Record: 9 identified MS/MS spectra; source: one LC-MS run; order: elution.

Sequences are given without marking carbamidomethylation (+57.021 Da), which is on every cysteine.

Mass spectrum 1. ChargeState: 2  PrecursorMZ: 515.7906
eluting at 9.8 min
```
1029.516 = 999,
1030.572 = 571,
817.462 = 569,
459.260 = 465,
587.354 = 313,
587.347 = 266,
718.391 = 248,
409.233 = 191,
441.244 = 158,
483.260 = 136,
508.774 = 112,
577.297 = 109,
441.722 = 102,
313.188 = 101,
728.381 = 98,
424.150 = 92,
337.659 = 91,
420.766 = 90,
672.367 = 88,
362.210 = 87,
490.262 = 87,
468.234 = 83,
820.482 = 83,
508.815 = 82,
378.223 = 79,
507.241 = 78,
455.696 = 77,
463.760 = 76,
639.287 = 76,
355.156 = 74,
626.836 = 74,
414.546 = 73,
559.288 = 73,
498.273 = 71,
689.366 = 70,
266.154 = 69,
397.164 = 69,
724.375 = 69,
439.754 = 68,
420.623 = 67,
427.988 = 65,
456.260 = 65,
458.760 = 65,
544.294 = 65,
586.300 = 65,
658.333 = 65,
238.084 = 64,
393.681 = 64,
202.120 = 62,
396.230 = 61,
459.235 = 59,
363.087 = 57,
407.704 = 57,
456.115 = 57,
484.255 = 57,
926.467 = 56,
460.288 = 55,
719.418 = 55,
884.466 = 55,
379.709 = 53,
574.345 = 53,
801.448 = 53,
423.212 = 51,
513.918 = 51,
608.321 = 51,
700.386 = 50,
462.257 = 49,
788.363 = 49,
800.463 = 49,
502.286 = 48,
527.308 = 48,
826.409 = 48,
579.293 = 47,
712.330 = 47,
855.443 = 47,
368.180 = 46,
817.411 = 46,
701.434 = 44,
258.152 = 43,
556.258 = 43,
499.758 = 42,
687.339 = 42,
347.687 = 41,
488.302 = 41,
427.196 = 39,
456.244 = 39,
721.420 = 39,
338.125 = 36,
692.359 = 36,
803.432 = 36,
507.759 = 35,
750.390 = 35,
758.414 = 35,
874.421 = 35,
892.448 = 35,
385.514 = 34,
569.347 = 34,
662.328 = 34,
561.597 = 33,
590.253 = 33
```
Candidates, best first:
* NVVMKPSQK (99%)
Calculated mass: 1029.5641 Da; Error: +2.5 ppm; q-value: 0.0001; Source protein: Multifunctional fusion protein (cysNC, Q57FI4); Neutral mass: 1029.567 Da
Marked peaks: b3 (313.19), y3 (362.21), y7++ (409.23), b4-NH3 (427.20), y4-H2O (441.24), y8++ (458.76), y4 (459.26), y5-H2O (569.35), y5 (587.35), y6-H2O (700.39), y6 (718.39), y7 (817.46), b8 (884.47), precursor (1030.57)

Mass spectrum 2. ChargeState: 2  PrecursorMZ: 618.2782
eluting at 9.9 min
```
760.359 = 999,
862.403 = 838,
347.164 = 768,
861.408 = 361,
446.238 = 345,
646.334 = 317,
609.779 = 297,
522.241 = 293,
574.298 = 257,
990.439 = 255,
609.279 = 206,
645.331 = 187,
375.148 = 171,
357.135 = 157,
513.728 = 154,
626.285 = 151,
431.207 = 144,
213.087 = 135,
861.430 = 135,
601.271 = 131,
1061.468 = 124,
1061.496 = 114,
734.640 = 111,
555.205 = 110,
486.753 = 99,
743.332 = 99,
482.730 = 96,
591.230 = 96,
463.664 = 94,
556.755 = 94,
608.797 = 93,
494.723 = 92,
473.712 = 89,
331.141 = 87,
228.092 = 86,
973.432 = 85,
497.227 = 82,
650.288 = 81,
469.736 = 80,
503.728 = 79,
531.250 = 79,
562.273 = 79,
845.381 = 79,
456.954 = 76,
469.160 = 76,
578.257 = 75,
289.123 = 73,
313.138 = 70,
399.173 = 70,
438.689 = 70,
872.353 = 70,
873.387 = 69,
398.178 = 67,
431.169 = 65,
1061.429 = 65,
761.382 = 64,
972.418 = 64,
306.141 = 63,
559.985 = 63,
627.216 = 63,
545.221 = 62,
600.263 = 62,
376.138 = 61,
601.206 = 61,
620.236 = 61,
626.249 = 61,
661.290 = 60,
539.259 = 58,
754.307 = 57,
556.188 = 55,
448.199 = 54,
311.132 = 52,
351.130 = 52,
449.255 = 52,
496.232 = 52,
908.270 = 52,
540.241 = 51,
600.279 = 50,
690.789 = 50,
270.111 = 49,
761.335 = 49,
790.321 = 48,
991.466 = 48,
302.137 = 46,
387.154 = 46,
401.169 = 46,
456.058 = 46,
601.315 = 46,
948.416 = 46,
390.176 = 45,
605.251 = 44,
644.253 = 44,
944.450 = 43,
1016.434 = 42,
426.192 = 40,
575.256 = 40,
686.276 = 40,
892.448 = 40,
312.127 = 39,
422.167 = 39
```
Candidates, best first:
* SSAETDAQVGDR (99%)
Calculated mass: 1234.5426 Da; Error: -0.6 ppm; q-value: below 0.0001; Source protein: Uncharacterized protein (BruAb1_1798, Q57B70); Neutral mass: 1234.542 Da
Marked peaks: AET internal (302.14), y3 (347.16), b4-H2O (357.14), b4 (375.15), y8++ (431.21), y4 (446.24), y10-H2O++ (522.24), y10++ (531.25), y5 (574.30), b6 (591.23), precursor-H2O++ (609.28), precursor-H2O++ isotope (609.78), b7-H2O (644.25), y6 (645.33), y7-NH3 (743.33), y7 (760.36), b8 (790.32), y8 (861.41), b9-NH3 (872.35), y9-NH3 (973.43), y9 (990.44), b11 (1061.43), y10 (1061.50)

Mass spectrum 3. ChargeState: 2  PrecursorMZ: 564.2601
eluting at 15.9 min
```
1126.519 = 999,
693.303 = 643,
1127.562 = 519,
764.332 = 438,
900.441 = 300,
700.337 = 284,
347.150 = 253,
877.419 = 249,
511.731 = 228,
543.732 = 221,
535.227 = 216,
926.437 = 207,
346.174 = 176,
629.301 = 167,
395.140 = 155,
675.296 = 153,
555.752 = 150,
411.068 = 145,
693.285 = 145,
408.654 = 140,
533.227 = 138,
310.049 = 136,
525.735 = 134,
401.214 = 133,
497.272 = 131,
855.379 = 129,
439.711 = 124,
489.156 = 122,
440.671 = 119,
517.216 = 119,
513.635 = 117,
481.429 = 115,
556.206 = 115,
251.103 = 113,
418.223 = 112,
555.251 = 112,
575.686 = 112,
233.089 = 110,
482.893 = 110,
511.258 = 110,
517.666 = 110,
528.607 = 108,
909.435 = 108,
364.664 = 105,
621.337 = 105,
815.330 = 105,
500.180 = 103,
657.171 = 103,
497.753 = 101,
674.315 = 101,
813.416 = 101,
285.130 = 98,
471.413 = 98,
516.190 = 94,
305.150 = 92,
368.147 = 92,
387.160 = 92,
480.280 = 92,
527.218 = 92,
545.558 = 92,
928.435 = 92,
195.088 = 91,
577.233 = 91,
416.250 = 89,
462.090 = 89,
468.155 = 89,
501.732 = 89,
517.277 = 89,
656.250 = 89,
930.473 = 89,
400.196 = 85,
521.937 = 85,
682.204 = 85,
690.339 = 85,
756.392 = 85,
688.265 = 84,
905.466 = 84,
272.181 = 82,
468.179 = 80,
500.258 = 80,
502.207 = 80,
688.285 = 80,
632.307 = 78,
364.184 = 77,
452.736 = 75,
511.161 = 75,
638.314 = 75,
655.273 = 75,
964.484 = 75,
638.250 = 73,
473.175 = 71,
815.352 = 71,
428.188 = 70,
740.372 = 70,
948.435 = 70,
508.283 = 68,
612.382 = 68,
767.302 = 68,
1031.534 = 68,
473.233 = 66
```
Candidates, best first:
* YSLAEM[Oxidation]GANR (90%)
Calculated mass: 1126.5077 Da; Error: -1.8 ppm; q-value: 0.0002; Source protein: Isocitrate lyase (aceA, Q57BR0); Neutral mass: 1126.506 Da
Marked peaks: b2-H2O (233.09), b2 (251.10), b3-H2O (346.17), y6++ (347.15), b3 (364.18), y4-NH3 (400.20), y5-CH4SO (500.26), precursor-H2O++ (555.25), precursor-NH3++ (555.75), y6-CH4SO (629.30), y6-H2O (675.30), b6-H2O (693.29), y6 (693.30), y7-CH4SO (700.34), y7 (764.33), y8-CH4SO (813.42), y8 (877.42)

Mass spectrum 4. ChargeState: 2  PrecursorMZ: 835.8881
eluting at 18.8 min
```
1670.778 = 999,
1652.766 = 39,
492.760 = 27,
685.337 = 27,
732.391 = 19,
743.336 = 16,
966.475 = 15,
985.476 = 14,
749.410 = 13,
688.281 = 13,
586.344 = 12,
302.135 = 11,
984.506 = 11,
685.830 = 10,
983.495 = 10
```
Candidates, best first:
* VSDAEADAYYASRPR (90%)
Calculated mass: 1669.7696 Da; Error: -4.8 ppm; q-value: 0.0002; Source protein: Pyridoxine/pyridoxamine 5'-phosphate oxidase (pdxH, Q57EU9); Neutral mass: 1669.762 Da
Marked peaks: b3 (302.14), y5 (586.34), y12++ (685.34), b7 (688.28), y6-NH3 (732.39), y6 (749.41), y8-NH3 (966.48), y8 (983.50), y8 isotope (984.51), precursor (1670.78)

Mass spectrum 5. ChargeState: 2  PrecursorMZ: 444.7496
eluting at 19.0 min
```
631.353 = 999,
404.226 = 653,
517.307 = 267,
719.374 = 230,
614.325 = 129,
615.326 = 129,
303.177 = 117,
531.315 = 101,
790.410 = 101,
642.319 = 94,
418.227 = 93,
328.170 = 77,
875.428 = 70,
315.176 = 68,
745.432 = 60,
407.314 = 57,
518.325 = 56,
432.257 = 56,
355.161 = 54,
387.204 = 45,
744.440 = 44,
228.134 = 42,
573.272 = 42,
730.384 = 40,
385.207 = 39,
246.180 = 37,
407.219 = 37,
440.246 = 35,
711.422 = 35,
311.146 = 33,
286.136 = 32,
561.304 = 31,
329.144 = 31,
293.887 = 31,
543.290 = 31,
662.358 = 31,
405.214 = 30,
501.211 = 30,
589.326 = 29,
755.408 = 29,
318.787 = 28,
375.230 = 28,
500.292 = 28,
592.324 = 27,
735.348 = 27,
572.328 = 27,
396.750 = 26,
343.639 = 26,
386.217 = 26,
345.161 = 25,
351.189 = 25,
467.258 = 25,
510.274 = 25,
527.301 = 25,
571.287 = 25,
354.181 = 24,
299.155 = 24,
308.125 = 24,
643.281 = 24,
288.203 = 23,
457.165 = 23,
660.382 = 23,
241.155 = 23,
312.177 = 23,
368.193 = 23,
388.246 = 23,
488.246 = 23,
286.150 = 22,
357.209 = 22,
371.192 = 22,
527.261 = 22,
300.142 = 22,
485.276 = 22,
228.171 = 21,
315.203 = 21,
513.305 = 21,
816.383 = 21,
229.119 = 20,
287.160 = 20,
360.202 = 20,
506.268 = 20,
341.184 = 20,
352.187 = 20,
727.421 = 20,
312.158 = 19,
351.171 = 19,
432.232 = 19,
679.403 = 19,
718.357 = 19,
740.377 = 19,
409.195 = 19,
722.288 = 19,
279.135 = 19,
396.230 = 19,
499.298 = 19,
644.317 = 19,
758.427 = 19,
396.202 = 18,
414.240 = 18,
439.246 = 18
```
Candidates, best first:
* GSINLTGAR (99%)
Calculated mass: 887.4825 Da; Error: +2.4 ppm; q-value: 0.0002; Source protein: Membrane protein insertase YidC (yidC, Q576U0); Neutral mass: 887.485 Da
Marked peaks: IN internal (228.13), y3-NH3 (286.15), y3 (303.18), b4-H2O (354.18), b4-NH3 (355.16), y4-H2O (386.22), y4-NH3 (387.20), y4 (404.23), b5-H2O (467.26), b5 (485.28), y5-H2O (499.30), y5-NH3 (500.29), y5 (517.31), y6-NH3 (614.33), y6 (631.35), y7-NH3 (727.42), y7 (744.44)

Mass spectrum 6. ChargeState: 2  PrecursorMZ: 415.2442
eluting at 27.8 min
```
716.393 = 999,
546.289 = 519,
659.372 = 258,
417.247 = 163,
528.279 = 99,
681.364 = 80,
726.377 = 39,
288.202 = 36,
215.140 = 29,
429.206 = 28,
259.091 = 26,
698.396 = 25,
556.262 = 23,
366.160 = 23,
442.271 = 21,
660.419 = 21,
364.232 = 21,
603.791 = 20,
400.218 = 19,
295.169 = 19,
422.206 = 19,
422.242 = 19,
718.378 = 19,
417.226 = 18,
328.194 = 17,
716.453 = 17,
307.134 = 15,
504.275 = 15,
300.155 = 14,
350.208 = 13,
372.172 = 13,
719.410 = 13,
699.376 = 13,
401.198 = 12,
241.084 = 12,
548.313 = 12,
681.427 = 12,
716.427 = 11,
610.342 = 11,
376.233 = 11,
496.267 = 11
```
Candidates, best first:
* LGLEEIR (99%)
Calculated mass: 828.4705 Da; Error: +4.0 ppm; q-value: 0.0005; Source protein: Aldoketomutase (gloA, Q57CM6); Neutral mass: 828.474 Da
Marked peaks: EE-H2O internal (241.08), EE internal (259.09), y2 (288.20), GLE internal (300.16), y3-NH3 (400.22), y3 (417.25), y4-H2O (528.28), y4 (546.29), y5 (659.37), y6-NH3 (699.38), y6 (716.39)

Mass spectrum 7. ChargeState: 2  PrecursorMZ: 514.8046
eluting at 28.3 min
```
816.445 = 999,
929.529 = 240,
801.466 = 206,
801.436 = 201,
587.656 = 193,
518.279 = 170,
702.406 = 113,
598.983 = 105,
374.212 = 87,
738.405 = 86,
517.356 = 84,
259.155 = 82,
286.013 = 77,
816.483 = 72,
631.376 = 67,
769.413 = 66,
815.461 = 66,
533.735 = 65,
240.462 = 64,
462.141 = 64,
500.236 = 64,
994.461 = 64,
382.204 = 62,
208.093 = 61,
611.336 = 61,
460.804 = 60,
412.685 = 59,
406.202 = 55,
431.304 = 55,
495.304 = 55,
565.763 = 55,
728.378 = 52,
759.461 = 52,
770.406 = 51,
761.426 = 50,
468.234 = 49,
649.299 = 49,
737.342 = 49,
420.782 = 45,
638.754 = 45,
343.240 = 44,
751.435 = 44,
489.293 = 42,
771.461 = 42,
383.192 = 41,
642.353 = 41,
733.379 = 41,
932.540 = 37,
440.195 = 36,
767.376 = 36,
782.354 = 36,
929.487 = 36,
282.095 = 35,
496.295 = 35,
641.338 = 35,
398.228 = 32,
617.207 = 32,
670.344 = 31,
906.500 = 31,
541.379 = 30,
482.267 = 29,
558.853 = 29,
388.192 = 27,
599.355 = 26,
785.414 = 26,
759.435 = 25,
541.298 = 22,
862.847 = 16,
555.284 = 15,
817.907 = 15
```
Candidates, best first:
* VIGGALIEEK (99%)
Calculated mass: 1027.5914 Da; Error: +3.2 ppm; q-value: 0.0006; Source protein: ABC transporter, periplasmic substrate-binding protein (BruAb2_0753, Q577M9); Neutral mass: 1027.595 Da
Marked peaks: y4 (518.28), y5 (631.38), y6 (702.41), y7 (759.44), y8 (816.45), y9 (929.53)

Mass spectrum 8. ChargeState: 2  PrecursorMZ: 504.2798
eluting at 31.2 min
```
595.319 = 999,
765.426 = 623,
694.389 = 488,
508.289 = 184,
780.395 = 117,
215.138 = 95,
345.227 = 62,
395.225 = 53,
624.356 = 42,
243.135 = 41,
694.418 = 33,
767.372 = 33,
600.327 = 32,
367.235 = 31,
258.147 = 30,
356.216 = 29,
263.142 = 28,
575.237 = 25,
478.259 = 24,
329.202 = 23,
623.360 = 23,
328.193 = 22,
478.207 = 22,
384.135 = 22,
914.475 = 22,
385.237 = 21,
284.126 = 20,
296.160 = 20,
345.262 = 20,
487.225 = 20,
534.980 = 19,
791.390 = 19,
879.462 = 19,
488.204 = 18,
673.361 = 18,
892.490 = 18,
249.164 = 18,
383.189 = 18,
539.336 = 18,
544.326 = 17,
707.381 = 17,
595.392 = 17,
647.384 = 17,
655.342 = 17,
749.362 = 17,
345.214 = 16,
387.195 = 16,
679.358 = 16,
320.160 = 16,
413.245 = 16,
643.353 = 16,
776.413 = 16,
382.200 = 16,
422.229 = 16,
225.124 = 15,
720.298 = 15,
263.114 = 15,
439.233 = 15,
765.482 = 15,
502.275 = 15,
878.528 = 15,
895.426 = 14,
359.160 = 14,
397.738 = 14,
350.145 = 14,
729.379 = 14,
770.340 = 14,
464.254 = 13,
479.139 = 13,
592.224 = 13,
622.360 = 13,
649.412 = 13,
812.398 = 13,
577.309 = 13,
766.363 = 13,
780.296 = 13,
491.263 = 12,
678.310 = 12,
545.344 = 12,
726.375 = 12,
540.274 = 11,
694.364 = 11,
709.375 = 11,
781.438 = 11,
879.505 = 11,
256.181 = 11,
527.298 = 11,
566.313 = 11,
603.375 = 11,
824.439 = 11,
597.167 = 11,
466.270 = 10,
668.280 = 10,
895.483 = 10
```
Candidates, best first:
* ELAVSYLGR (99%)
Calculated mass: 1006.5447 Da; Error: +0.3 ppm; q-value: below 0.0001; Source protein: Vitamin B12-dependent ribonucleotide reductase (BruAb1_1048, Q57D87); Neutral mass: 1006.545 Da
Marked peaks: a2 (215.14), b2-H2O (225.12), b2 (243.14), AVS internal (258.15), b3-H2O (296.16), y3-NH3 (328.19), y3 (345.23), b4-H2O (395.23), b4 (413.25), y4-NH3 (491.26), y4 (508.29), y5-H2O (577.31), y5 (595.32), y6 (694.39), y7 (765.43), b7 (776.41)

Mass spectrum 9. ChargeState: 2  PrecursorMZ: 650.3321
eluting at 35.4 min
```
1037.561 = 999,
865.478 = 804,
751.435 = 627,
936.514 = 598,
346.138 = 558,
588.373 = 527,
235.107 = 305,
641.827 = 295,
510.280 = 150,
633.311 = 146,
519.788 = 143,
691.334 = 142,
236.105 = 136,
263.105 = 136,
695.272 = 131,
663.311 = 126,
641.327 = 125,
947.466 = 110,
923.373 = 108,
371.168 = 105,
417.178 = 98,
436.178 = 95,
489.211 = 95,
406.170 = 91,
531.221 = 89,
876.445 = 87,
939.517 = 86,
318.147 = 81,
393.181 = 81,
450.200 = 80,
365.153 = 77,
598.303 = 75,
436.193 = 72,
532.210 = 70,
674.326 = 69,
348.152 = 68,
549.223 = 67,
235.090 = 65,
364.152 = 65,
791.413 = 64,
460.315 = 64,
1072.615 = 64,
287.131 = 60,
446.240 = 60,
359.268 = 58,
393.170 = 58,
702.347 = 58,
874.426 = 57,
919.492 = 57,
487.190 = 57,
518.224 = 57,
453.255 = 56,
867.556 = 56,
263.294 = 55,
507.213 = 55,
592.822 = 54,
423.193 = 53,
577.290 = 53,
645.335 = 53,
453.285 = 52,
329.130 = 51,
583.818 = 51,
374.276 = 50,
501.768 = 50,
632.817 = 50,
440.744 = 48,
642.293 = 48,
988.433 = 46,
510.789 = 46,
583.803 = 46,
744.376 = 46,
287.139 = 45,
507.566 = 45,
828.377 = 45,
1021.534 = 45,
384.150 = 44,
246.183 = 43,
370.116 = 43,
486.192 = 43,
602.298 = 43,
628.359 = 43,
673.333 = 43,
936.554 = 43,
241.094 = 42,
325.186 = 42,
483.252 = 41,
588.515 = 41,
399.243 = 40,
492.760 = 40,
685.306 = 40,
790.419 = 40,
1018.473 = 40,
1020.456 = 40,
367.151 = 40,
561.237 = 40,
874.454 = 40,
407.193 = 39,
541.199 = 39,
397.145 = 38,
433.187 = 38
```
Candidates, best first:
* DFTANYQTLVK (99%)
Calculated mass: 1298.6507 Da; Error: -0.8 ppm; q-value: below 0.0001; Source protein: Excinuclease ABC subunit A (BruAb1_0841, Q57DS6); Neutral mass: 1298.650 Da
Marked peaks: a2 (235.11), y2 (246.18), b2 (263.11), b3-H2O (346.14), y3 (359.27), b3 (364.15), YQT internal (393.18), b4-H2O (417.18), TANY internal (450.20), y4 (460.32), y9-H2O++ (510.28), b5-H2O (531.22), b5-NH3 (532.21), b5 (549.22), y10-H2O++ (583.82), y5 (588.37), y10++ (592.82), precursor-H2O++ (641.33), precursor-NH3++ (641.83), b6-NH3 (695.27), y6 (751.44), y7 (865.48), y8-NH3 (919.49), b8-H2O (923.37), y8 (936.51), y9 (1037.56)

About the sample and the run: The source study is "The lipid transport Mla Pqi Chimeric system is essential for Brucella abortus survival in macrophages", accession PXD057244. Organism of origin: Brucella abortus. The sample: material: cell lysate; extract: Strep-tag affinity pull-down of MpcA (MagStrep XT beads). Digested with trypsin. MS used: timsTOF Pro.